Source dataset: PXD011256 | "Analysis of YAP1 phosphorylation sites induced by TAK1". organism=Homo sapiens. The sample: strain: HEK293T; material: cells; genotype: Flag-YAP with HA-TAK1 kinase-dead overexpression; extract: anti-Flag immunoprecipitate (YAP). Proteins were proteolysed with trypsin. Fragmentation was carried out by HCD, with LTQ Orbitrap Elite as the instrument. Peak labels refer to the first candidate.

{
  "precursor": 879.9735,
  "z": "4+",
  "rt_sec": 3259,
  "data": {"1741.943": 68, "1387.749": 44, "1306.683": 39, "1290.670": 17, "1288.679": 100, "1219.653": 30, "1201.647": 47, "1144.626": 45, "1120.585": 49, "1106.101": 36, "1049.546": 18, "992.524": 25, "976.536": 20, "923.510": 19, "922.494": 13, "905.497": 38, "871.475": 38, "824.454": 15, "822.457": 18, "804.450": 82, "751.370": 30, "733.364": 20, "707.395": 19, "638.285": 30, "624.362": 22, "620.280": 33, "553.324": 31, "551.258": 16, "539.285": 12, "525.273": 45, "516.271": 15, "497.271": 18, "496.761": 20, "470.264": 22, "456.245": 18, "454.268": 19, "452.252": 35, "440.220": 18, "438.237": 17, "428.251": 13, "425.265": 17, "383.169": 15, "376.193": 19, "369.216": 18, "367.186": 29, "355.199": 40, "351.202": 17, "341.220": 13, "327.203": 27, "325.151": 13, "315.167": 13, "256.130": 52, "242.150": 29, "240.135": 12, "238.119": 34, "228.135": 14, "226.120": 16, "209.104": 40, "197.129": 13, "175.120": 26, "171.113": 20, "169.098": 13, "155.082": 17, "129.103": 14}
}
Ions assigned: none made
Likeliest peptide: no peptide assigned
Precursor neutral mass: 3515.865 Da